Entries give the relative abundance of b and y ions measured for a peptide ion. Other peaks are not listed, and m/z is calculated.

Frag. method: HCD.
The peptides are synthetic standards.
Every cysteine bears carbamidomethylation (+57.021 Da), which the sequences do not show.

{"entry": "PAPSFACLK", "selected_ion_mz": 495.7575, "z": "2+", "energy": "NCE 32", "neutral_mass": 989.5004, "peakList": [[411.713,1000,"y(7)++"],[822.418,910,"y(7)"],[169.097,480,"b(2)"],[725.365,410,"y(6)"],[638.333,240,"y(5)"],[893.455,170,"y(8)"],[420.228,130,"y(3)"],[147.113,120,"y(1)"],[491.265,120,"y(4)"],[447.231,40,"y(8)++"],[260.197,30,"y(2)"],[266.150,10,"b(3)"]]}

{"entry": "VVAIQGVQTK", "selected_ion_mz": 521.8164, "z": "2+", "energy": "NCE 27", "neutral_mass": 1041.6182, "peakList": [[844.489,1000,"y(8)"],[199.144,930,"b(2)"],[270.181,610,"b(3)"],[660.367,410,"y(6)"],[532.309,360,"y(5)"],[773.452,240,"y(7)"],[376.219,90,"y(3)"],[383.265,90,"b(4)"],[330.687,80,"y(6)++"],[387.229,80,"y(7)++"],[248.160,70,"y(2)"],[422.748,60,"y(8)++"],[472.282,60,"y(9)++"],[943.557,60,"y(9)"],[475.287,30,"y(4)"],[147.113,20,"y(1)"],[511.324,20,"b(5)"],[568.345,10,"b(6)"]]}

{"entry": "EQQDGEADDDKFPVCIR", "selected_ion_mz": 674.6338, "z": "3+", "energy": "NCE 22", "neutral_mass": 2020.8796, "peakList": [[818.867,1000,"y(14)++"],[668.322,820,"y(11)++"],[761.354,760,"y(13)++"],[882.896,750,"y(15)++"],[644.355,650,"y(5)"],[322.681,340,"y(5)++"],[632.803,220,"y(10)++"],[258.108,170,"b(2)"],[732.843,160,"y(12)++"],[575.290,100,"y(9)++"],[517.776,70,"y(8)++"],[791.423,70,"y(6)"],[396.215,50,"y(6)++"],[448.234,40,"y(3)"],[460.263,40,"y(7)++"],[547.302,40,"y(4)"],[386.167,30,"b(3)"],[689.773,20,"b(12)++"],[175.119,10,"y(1)"],[501.194,10,"b(4)"]]}

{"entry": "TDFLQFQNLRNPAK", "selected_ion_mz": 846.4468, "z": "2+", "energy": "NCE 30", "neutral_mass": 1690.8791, "peakList": [[364.150,1000,"b(3)"],[1087.601,870,"y(9)"],[738.410,660,"y(12)++"],[1215.659,530,"y(10)"],[940.532,430,"y(8)"],[315.203,390,"y(3)"],[812.474,320,"y(7)"],[217.082,290,"b(2)"],[664.875,290,"y(11)++"],[585.347,270,"y(5)"],[477.234,260,"b(4)"],[1377.691,260,"b(11)"],[608.333,200,"y(10)++"],[698.431,180,"y(6)"],[147.113,160,"y(1)"],[429.246,160,"y(4)"],[605.293,150,"b(5)"],[1263.648,130,"b(10)"],[1328.743,130,"y(11)"],[689.349,80,"b(11)++"],[752.361,80,"b(6)"],[795.923,80,"y(13)++"],[773.394,70,"b(13)++"],[1545.781,70,"b(13)"],[218.150,50,"y(2)"],[544.304,50,"y(9)++"],[632.328,40,"b(10)++"],[737.875,30,"b(12)++"],[880.420,30,"b(7)"],[1107.547,30,"b(9)"],[994.463,20,"b(8)"],[1475.812,10,"y(12)"]]}

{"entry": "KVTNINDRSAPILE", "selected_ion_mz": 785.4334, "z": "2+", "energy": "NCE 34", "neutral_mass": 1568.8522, "peakList": [[785.452,1000,"y(7)"],[261.145,850,"y(2)"],[148.060,650,"y(1)"],[228.171,500,"b(2)"],[471.281,450,"y(4)"],[550.296,400,"b(10)++"],[598.823,400,"b(11)++"],[329.218,200,"b(3)"],[655.365,150,"b(12)++"],[514.778,100,"b(9)++"],[556.345,50,"b(5)"]]}

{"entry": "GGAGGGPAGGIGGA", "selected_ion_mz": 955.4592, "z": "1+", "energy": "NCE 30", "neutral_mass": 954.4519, "peakList": [[599.315,1000,"y(8)"],[752.369,760,"b(11)"],[525.242,560,"b(8)"],[656.336,560,"y(9)"],[639.284,500,"b(10)"],[582.263,360,"b(9)"],[454.204,270,"b(7)"],[770.379,240,"y(11)"],[809.390,240,"b(12)"],[357.152,210,"b(6)"],[713.358,210,"y(10)"],[431.225,180,"y(6)"],[300.130,160,"b(5)"],[866.411,150,"b(13)"]]}

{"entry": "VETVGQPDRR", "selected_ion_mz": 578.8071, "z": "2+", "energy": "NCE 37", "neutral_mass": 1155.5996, "peakList": [[331.220,1000,"y(2)"],[229.118,790,"b(2)"],[464.752,760,"y(8)++"],[175.119,700,"y(1)"],[711.367,650,"b(7)"],[330.166,500,"b(3)"],[529.273,220,"y(9)++"],[728.380,160,"y(6)"],[414.228,120,"y(7)++"],[543.300,120,"y(4)"],[364.694,110,"y(6)++"],[982.495,90,"b(9)"],[614.314,80,"b(6)"],[928.496,70,"y(8)"],[336.183,60,"y(5)++"],[429.234,60,"b(4)"],[826.394,50,"b(8)"],[486.256,40,"b(5)"],[671.358,40,"y(5)"]]}

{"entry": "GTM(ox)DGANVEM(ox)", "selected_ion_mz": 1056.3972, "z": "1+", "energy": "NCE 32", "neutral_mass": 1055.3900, "peakList": [[295.096,1000,"y(2)"],[762.309,780,"b(8)"],[508.207,488,"y(4)"],[421.139,317,"b(4)"],[166.053,293,"y(1)"],[891.351,281,"b(9)"],[549.197,256,"b(6)"],[394.164,207,"y(3)"],[478.160,195,"b(5)"],[636.266,159,"y(6)"]]}